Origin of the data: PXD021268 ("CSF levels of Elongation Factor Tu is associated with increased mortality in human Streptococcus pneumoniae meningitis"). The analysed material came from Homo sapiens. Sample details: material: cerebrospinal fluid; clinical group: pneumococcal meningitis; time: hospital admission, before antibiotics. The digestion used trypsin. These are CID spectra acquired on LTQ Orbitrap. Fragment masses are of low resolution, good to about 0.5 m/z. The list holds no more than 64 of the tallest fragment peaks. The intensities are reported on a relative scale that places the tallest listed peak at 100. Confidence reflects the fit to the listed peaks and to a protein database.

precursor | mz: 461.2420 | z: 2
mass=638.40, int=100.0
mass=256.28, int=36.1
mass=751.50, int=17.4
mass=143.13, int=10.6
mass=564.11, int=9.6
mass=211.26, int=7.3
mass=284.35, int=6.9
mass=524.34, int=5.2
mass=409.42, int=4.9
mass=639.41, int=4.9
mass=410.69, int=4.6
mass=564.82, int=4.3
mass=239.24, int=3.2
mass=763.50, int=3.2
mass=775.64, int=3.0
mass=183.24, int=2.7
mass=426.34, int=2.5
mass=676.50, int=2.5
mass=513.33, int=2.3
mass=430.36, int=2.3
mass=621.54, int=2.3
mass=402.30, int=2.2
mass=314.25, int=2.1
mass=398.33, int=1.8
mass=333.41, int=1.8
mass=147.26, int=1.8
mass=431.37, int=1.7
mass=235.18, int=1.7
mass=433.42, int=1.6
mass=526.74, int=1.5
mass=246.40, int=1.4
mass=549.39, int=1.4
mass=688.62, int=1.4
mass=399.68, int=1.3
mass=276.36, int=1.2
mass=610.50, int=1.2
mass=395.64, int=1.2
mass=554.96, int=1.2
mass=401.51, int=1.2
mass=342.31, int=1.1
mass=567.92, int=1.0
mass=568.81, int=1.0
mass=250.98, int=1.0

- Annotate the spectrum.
  409.42 y3, 524.34 y4, 638.40 y5, 751.50 y6, 284.35 b2, 513.33 b4, 676.50 b5, 143.13 a1, 256.28 a2, 639.41 y5 13C

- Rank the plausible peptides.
  [+57.0215]-LINDYVK
Match probability: 85%
Could also be: something else, probability 15%

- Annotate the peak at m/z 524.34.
  The m/z 524.34 peak is y4, meaning the last 4 residues (DYVK), charge 1+.

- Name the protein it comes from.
  Alpha-1-antichymotrypsin (SERPINA3, P01011), residues 179 to 185.

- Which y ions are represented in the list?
  y3, y4, y5 and y6.

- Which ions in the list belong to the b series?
  b2, b4 and b5.